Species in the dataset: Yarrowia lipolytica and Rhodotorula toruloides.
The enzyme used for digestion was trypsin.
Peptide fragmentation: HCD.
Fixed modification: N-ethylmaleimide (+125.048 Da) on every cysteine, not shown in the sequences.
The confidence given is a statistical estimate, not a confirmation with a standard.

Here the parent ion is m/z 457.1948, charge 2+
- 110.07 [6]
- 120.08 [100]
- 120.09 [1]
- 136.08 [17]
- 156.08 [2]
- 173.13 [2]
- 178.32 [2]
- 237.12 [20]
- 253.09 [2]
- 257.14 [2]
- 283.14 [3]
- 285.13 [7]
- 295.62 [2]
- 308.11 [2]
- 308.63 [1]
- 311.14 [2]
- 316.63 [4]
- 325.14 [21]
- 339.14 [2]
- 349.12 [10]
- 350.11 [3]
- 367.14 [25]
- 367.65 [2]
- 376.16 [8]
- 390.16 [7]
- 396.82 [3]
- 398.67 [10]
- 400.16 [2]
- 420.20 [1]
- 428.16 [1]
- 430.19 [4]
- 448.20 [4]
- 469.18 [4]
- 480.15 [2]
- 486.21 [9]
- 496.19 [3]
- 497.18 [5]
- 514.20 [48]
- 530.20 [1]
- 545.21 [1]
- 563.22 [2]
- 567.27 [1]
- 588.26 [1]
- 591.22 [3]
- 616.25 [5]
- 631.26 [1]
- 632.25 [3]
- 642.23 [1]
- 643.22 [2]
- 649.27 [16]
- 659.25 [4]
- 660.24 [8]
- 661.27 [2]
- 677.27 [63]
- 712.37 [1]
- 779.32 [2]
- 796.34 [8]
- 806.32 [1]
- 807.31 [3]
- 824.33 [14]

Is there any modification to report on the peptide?
No reportable modification.

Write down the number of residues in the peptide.
Peptide length = 7 residues.

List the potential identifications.
NDHFYFA
Confidence in the match: 90%

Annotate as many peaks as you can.
* 120.08 = F immonium
* 677.27 = b5
* 514.20 = b4
* 367.14 = b3
* 237.12 = y2
* 136.08 = Y immonium
* 649.27 = a5
* 824.33 = b6
* 349.12 = b3-H2O
* 486.21 = a4
* 796.34 = a6
* 660.24 = b5-NH3
* 285.13 = int(HF)
* 110.07 = H immonium
* 497.18 = b4-NH3
* 659.25 = b5-H2O
* 448.20 = int(HFY)
* 496.19 = b4-H2O
* 807.31 = b6-NH3
* 350.11 = b3-NH3
* 283.14 = int(FY-CO)
* 257.14 = int(HF-CO)
* 253.09 = int(DH)
* 311.14 = int(FY)
* 400.16 = int(DHF)
* 563.22 = int(DHFY)
* 339.14 = b5++
* 806.32 = b6-H2O

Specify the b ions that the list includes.
b3, b4, b5 and b6.

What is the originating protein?
26S proteasome regulatory subunit 6A (RHTO0S_34e00474g, A0A061BK70, Rhodotorula toruloides), residues 456 to 462; number of other genes with the same peptide: 2.